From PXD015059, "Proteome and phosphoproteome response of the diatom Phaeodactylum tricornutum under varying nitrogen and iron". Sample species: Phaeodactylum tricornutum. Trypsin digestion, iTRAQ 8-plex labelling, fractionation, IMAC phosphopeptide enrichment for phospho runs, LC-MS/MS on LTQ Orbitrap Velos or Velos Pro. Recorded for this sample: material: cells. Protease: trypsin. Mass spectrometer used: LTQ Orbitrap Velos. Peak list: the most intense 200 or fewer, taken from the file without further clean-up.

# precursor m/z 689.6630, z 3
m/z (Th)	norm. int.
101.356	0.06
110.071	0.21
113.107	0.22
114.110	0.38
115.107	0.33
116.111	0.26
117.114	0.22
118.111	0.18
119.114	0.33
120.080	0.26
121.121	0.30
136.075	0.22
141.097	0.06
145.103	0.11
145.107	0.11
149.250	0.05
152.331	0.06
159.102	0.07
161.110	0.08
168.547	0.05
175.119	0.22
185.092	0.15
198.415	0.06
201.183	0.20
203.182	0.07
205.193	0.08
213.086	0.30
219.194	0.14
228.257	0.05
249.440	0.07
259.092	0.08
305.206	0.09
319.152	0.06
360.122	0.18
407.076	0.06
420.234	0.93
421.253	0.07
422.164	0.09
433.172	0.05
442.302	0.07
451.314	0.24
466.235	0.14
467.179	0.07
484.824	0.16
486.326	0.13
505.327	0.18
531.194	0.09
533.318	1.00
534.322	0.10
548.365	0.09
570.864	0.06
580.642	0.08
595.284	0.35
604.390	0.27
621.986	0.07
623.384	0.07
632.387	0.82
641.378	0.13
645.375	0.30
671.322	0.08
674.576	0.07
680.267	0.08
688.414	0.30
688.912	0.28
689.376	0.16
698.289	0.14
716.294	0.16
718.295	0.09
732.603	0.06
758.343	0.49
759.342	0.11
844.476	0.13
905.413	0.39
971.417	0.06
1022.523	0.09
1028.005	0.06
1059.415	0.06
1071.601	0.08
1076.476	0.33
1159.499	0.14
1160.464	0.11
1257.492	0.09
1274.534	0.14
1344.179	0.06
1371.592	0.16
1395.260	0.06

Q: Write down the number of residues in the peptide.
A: A total of 14 residues.

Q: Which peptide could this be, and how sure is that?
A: (itraq8)-DLVPDM(ox)GNFYEQYR - firm

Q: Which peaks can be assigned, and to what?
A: 113.107: tag reporter, 114.110: tag reporter, 115.107: tag reporter, 116.111: tag reporter, 117.114: tag reporter, 118.111: tag reporter, 119.114: tag reporter, 121.121: tag reporter, 136.075: Imm-Y, 175.119: y1, 185.092: internal PD-CO, 213.086: internal PD, 360.122: internal PDM(ox), 420.234: b1, 466.235: y3, 505.327: a2, 533.318: b2, 534.322: b2 13C, 595.284: y4, 604.390: a3, 632.387: b3, 718.295: y11++, 758.343: y5, 759.342: y5 13C, 844.476: b5, 905.413: y6, 1076.476: y8, 1274.534: y10-CH4SO, 1371.592: y11-CH4SO

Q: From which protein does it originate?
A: Succinate dehydrogenase [ubiquinone] iron-sulfur subunit, mitochondrial (SDH2, B7GA40), residues 138 to 151.

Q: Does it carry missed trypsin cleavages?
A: No, none.

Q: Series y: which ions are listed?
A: y1, y3, y4, y5, y6, y8 and y11.